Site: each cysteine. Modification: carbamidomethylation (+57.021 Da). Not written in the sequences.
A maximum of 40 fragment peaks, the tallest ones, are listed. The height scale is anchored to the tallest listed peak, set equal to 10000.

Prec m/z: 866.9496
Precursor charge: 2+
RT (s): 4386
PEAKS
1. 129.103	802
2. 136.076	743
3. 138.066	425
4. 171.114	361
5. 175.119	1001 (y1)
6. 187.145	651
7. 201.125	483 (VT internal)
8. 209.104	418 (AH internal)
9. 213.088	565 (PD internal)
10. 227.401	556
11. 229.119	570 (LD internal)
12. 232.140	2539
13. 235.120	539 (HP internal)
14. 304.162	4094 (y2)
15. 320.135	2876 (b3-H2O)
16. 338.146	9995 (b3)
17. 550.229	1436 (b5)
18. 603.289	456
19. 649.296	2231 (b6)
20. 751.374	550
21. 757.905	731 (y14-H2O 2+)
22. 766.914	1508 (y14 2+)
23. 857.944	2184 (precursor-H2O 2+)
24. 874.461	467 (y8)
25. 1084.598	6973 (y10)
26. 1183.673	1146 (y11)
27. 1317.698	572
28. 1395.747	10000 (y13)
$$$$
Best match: EAHPDVPIVTAALDER
Estimated confidence: 90%
Other candidates: none found
Mods: none; Formula: C75H121N21O26; Theoretical neutral mass: 1731.8792 Da; Intensity explained: 86%; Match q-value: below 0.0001; Protein's organism: Paracoccus denitrificans; Stretches of unproven order: E1-A2, P4-D5, P7-I8, V9-D14

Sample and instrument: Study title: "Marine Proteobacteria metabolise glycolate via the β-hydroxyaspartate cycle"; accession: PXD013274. The sample is from Paracoccus denitrificans PD1222. Sample details: strain: PD1222; material: cells; time: mid-exponential phase; extract: SDS lysate, tryptic peptides (SP3). The digestion used trypsin. Run on Q Exactive.